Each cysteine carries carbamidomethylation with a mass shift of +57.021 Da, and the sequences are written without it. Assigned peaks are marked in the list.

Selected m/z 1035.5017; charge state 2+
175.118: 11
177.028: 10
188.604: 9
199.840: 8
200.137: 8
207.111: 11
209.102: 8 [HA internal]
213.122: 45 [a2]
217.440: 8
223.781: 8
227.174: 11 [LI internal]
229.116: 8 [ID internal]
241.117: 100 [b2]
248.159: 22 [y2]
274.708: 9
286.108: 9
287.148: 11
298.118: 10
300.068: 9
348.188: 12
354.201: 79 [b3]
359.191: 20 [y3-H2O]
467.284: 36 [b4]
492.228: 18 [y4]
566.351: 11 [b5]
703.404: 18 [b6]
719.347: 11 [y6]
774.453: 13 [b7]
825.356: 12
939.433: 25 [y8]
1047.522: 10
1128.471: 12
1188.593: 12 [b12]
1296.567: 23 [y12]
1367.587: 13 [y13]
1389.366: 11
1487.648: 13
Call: [Delta:H(2)C(2)]-DVLIVHAAGNDGYNIDETK 90%
Calculated mass: 2069.0065 Da | Error: -8.5 ppm | Intensity explained: 71% | Bond coverage: 11 of 18 | Protein: Peptidase families S8 and S53, subtilisin, kexin, sedolisin (Fjoh_1190, A5FKP7) | Residues: 374-392 | Protein's organism: Flavobacterium johnsoniae | Measured neutral mass: 2068.989 Da

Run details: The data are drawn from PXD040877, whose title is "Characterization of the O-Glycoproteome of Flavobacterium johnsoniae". Sampled organism(s): Flavobacterium johnsoniae UW101. Recorded for this sample: strain: UW101; material: soluble fraction; extract: SDS-PAGE gel bands, trypsin digest. Digestion protease: trypsin. Instrument = Orbitrap Fusion Lumos.